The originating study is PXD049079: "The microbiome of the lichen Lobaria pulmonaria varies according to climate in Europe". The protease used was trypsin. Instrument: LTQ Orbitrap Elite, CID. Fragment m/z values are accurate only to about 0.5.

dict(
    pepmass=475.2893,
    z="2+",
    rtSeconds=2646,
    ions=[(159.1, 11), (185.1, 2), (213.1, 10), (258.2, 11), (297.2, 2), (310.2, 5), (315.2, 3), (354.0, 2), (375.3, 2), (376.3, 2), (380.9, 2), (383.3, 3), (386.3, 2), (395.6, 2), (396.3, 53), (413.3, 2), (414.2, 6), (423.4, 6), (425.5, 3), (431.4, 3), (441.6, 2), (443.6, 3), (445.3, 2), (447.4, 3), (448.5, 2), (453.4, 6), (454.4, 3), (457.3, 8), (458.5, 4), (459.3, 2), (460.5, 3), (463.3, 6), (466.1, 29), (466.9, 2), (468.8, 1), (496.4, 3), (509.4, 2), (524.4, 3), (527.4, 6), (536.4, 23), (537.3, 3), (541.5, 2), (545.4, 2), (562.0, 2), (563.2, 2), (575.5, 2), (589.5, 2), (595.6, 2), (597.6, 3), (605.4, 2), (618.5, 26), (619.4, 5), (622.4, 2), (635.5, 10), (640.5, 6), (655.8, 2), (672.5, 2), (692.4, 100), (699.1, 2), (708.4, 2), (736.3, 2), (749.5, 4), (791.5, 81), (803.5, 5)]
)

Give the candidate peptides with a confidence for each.
SAVGVIIYK
Posterior probability: 99%
Other contenders: none in contention

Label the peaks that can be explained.
y2 +YK (310.2); y4 +II (536.4); y5 +V (635.5); y6 +G (692.4); y7 +V (791.5); y7++ (396.3); b2 +SA (159.1); b3 +V (258.2); b4 +G (315.2); b5 +V (414.2); b6 +I (527.4); b7 +I (640.5); b8 +Y (803.5); b7-H2O (622.4); precursor-H2O++ (466.1); y4 M+1 (537.3)

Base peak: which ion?
Assignment for m/z 692.4: y6, i.e. the last 6 residues (GVIIYK), charge 1+.

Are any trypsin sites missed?
There are none.